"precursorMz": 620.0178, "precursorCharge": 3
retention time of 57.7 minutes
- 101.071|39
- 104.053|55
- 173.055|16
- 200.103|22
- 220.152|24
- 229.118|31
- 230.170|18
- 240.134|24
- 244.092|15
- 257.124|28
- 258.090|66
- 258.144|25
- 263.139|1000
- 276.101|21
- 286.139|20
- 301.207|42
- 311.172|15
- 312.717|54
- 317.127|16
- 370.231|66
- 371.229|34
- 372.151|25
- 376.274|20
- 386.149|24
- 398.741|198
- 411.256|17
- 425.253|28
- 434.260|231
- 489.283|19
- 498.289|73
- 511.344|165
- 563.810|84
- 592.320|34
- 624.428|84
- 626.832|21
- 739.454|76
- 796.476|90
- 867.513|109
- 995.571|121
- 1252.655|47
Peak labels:
y2 +PF	263.139
b1 +[+229.1629]-A	301.207
b3 +PI	511.344
b4 +L	624.428
b5 +D	739.454
b6 +G	796.476
b7 +A	867.513
b8 +Q	995.571
b11-H2O	1252.655
int DG	173.055
int AQ	200.103
int LD	229.118
int GSL-H2O	240.134
int DGA	244.092
int GAQ	257.124
int MGS-H2O	258.090
int GSL	258.144
int MGS	276.101
int LDG	286.139
int QMG	317.127
int GSLL	371.229
int DGAQ	372.151
imm Q	101.071
imm M	104.053
cleaved tag	230.170
Candidate: [+229.1629]-APILDGAQMGSLLVPF
Confidence: 99%
Mods: a TMT 6/10/11-plex tag on the N-terminus
Chemical formula: C83[13C]4H141N18[15N]O23S
Calculated monoisotopic mass: 1857.0273 Da
Intensity explained: 71%
Backbone bonds with an ion: 8 of 15
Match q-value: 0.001
From protein: Dissimilatory-type sulfite reductase subunit alpha (dsrA, A0A6P1ZMT0)
Species: Oceanidesulfovibrio marinus
Termini: one end was not made by the enzyme

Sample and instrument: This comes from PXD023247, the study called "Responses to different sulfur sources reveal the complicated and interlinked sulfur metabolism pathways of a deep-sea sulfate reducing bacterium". The sample under study is from Oceanidesulfovibrio marinus. A sulfate-reducing bacterium isolated from deep-sea cold seep sediment was grown in sulfate-reducing medium with different added sulfur sources (sulfate, thiosulfate, sulfite, sulfide) or incubated in situ at a cold seep versus the laboratory, and its proteome was compared by TMT-labelled quantitative proteomics. The runs are high-pH reverse-phase fractions of a pooled TMT-labelled peptide mixture. Experimental condition: run type: fraction series; strain: CS1; material: cells. Enzyme used for proteolysis: trypsin. The mass spectrometer used was Q Exactive Plus, with HCD as the fragmentation method.